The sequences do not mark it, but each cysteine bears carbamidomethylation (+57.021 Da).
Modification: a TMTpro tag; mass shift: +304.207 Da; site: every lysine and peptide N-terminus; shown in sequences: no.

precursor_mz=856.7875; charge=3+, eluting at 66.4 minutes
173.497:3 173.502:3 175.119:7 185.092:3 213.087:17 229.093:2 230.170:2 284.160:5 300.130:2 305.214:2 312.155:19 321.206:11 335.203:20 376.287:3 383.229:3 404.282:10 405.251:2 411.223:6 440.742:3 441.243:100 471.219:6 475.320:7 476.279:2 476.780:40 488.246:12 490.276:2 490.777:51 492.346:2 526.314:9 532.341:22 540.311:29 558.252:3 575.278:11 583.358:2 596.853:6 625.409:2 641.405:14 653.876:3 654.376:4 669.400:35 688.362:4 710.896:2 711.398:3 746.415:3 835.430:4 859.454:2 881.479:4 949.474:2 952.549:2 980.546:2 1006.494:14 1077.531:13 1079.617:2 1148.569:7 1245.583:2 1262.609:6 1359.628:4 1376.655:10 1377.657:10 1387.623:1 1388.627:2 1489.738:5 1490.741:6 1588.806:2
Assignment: VAGHPDVVINNAAGNFISPSER (99%)
Modifications: only the fixed ones | Precursor error: -0.4 ppm | Share of listed intensity explained: 83% | Backbone bonds with an ion: 18 of 21 | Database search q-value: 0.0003 | From protein: 2,4-dienoyl-CoA reductase [(3E)-enoyl-CoA-producing], mitochondrial (Decr1, Q64591) | Residues: 134-155 | Organism: Rattus norvegicus
Fragment ions: 175.119: y1, 185.092: internal-SP, 213.087: internal-PD, 229.093: internal-NN, 300.130: internal-NNA, 305.214: intact tag, 312.155: internal-PDV, 335.203: b4++, 376.287: a1, 404.282: b1, 411.223: internal-PDVV, 441.243: b6++, 471.219: y4-NH3, 475.320: b2, 488.246: y4, 490.777: b7++, 532.341: b3, 540.311: b8++, 558.252: y5-NH3, 575.278: y5, 596.853: b9++, 641.405: a4, 653.876: b10++, 654.376: b10++ 13C, 669.400: b4, 688.362: y6, 710.896: b11++, 746.415: b12++, 835.430: y7, 881.479: b6, 949.474: y8, 952.549: a7, 980.546: b7, 1006.494: y9, 1077.531: y10, 1079.617: b8, 1148.569: y11, 1245.583: y12-NH3, 1262.609: y12, 1359.628: y13-NH3, 1376.655: y13, 1377.657: y13 13C, 1489.738: y14, 1490.741: y14 13C, 1588.806: y15

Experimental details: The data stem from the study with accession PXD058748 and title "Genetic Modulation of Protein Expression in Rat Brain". Biological source: Rattus norvegicus. Sample details: material: whole brain. Protease: trypsin. Measured on Orbitrap Fusion (HCD).